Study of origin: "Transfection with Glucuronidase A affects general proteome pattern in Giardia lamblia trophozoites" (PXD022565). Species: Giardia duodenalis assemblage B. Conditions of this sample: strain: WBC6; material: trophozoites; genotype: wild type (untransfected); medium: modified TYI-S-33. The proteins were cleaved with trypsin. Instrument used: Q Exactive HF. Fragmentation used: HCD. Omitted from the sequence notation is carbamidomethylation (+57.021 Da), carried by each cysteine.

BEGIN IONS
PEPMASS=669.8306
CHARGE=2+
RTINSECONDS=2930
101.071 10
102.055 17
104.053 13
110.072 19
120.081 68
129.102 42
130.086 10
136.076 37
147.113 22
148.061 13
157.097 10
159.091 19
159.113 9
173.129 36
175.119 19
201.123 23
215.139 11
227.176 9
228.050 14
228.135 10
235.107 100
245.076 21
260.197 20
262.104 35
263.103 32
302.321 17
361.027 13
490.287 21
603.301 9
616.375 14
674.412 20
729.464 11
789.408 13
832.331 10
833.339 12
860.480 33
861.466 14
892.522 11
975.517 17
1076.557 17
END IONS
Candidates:
  DFTDWAITEIK, probability 0.99
Modified residues: none | Formula: C62H91N13O20 | Precursor mass error: -2.8 ppm | Observed mass: 1337.647 Da
Matched peaks:
102.055: Imm-E
120.081: Imm-F
129.102: y1-H2O
130.086: y1-NH3
147.113: y1
159.091: Imm-W
215.139: int(IT)
235.107: a2
260.197: y2
263.103: b2
490.287: y4
674.412: y6
860.480: y7
975.517: y8
1076.557: y9